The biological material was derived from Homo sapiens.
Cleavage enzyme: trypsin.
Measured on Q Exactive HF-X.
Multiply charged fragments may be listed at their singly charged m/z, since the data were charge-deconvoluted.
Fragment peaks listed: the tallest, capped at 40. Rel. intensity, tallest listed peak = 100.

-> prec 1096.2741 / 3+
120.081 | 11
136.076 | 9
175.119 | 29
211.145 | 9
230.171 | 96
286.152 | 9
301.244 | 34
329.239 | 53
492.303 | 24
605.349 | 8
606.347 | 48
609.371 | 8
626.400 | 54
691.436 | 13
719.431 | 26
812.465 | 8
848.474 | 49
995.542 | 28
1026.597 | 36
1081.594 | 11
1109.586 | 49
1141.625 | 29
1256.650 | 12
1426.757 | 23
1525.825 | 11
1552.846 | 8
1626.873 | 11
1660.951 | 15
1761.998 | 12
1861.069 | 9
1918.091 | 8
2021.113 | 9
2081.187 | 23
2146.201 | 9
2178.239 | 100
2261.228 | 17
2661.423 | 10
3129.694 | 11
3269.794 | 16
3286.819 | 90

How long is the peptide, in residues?
It has 25 residues.

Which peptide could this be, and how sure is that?
[+229.1629]-VYNIEFNPPK[+229.1629]TVGIDDLTGEPLIQR
Assignment confidence: 99%
Other candidates: none

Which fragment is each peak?
175.119 = y1 | 626.400 = y5 | 812.465 = y7 | 1026.597 = y9 | 1141.625 = y10 | 1256.650 = y11 | 1426.757 = y13 | 1525.825 = y14 | 1626.873 = y15 | 2081.187 = y17 | 2178.239 = y18 | 329.239 = b1 | 492.303 = b2 | 606.347 = b3 | 719.431 = b4 | 848.474 = b5 | 995.542 = b6 | 1109.586 = b7 | 1660.951 = b10 | 1761.998 = b11 | 1861.069 = b12 | 1918.091 = b13 | 2146.201 = b15 | 2261.228 = b16 | 2661.423 = b20 | 286.152 = y2-NH3 | 609.371 = y5-NH3 | 301.244 = a1 | 691.436 = a4 | 1081.594 = a7 | 3286.819 = prec | 211.145 = int. PL | 120.081 = imm(F) | 136.076 = imm(Y) | 230.171 = intact tag

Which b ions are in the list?
b1, b2, b3, b4, b5, b6, b7, b10, b11, b12, b13, b15, b16 and b20.

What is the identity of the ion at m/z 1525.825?
Peak at m/z 1525.825, assigned y14: the last 14 residues (VGIDDLTGEPLIQR), charge 1+.

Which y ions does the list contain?
y1, y5, y7, y9, y10, y11, y13, y14, y15, y17 and y18.